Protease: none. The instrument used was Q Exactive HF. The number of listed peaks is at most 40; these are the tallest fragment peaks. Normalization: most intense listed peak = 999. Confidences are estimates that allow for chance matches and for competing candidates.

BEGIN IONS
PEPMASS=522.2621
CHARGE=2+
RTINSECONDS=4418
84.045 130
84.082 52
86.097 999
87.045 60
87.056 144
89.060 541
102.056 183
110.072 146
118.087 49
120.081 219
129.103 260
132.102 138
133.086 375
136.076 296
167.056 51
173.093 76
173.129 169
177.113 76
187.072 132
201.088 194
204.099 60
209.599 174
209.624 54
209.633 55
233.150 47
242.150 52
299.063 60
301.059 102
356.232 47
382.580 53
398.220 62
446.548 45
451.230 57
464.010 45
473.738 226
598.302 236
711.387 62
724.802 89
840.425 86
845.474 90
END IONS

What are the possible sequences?
AEIHFLENA
Certainty: 0.99
Alternatives: n/a

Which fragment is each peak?
204.099 -> y2 +NA; 201.088 -> b2 +AE; 451.230 -> b4 +IH; 598.302 -> b5 +F; 711.387 -> b6 +L; 840.425 -> b7 +E; 187.072 -> y2-NH3; 173.093 -> a2; 398.220 -> internal IHF; 84.045 -> imm E-H2O; 86.097 -> imm L/I; 87.056 -> imm N; 102.056 -> imm E; 110.072 -> imm H; 120.081 -> imm F

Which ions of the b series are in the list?
b2, b4, b5, b6 and b7.

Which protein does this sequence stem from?
Band 4.1-like protein 1 (EPB41L1, Q9H4G0), residues 269 to 277.

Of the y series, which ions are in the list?
y2.

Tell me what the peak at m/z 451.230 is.
m/z 451.230 represents b4, namely the first 4 residues (AEIH), charge 1+.